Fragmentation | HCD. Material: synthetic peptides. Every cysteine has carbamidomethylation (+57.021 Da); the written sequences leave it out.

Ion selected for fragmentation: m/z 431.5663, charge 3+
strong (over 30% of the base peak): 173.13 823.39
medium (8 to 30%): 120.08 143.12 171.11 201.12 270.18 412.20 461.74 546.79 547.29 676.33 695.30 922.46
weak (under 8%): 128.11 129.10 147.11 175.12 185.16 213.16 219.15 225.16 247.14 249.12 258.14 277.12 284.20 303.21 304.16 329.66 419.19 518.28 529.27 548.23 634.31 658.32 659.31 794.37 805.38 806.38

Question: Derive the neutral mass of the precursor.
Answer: First m/z − 1.00728, then × 3: 1291.677 Da.

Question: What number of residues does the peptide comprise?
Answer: It contains 11 residues.

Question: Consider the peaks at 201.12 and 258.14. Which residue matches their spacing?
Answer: It works out to 57.02, which fits glycine (G) (residue mass 57.02).

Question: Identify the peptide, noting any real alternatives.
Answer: SLGLVFEDERK
Confidence: 0.99
Other contenders: none found

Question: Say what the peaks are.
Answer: 173.13 is a(2), 823.39 is y(6), 676.33 is y(5), 143.12 is int. LG-CO, 171.11 is int. LG, 547.29 is y(4), 412.20 is y(6)^2, 922.46 is y(7), 461.74 is y(7)^2, 201.12 is b(2), 270.18 is int. GLV, 120.08 is immonium F, 546.79 is y(9)^2, 219.15 is int. VF-CO, 303.21 is y(2), 258.14 is b(3), 247.14 is int. VF, 185.16 is int. LV-CO, 658.32 is y(5)-H2O, 249.12 is int. FE-CO, 805.38 is y(6)-H2O, 806.38 is y(6)-NH3, 518.28 is y(8)^2, 277.12 is int. FE, 284.20 is int. LGL, 529.27 is y(4)-H2O, 213.16 is int. LV, 129.10 is y(1)-H2O, 147.11 is y(1), 329.66 is y(5)-H2O^2

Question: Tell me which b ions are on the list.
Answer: b2 and b3.

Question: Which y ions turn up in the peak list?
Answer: y1, y2, y4, y5, y6, y7, y8 and y9.

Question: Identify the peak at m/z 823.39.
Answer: m/z 823.39 = y(6); the last 6 residues (FEDERK), charge 1+.